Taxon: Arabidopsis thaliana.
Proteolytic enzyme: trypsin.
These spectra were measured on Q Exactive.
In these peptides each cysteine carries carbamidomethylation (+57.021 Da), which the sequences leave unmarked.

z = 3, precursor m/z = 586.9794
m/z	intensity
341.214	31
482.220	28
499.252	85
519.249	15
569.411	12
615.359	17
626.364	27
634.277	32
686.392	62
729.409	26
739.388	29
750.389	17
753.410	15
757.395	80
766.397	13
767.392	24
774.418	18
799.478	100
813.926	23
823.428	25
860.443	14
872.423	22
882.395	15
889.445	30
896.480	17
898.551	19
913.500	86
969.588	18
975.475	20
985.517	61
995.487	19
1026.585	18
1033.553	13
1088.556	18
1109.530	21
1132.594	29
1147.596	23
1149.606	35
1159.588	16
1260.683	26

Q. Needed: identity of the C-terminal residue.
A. Asparagine, symbol N.

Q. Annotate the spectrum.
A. 499.252 (y5), 774.418 (y7), 889.445 (y8), 766.397 (y13++), 823.428 (y14++), 341.214 (b3), 626.364 (b5), 757.395 (b6), 985.517 (b8), 1132.594 (b9), 1260.683 (b10), 813.926 (b14++), 482.220 (y5-NH3), 872.423 (y8-NH3), 739.388 (b6-H2O), 729.409 (a6)

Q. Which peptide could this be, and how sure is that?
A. {"LNIREMIDFKPPTAN": "confident, 99%"}

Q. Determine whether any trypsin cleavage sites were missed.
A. 1, namely after R4.

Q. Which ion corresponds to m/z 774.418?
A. The ion y7 accounts for m/z 774.418: the last 7 residues (FKPPTAN), charge 1+.

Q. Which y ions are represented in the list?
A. y5, y7, y8, y13 and y14.

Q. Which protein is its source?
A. Large ribosomal subunit protein uL1c (RPL1, Q9LY66), residues 332 to 346; the same sequence is also encoded elsewhere (other genes: 2).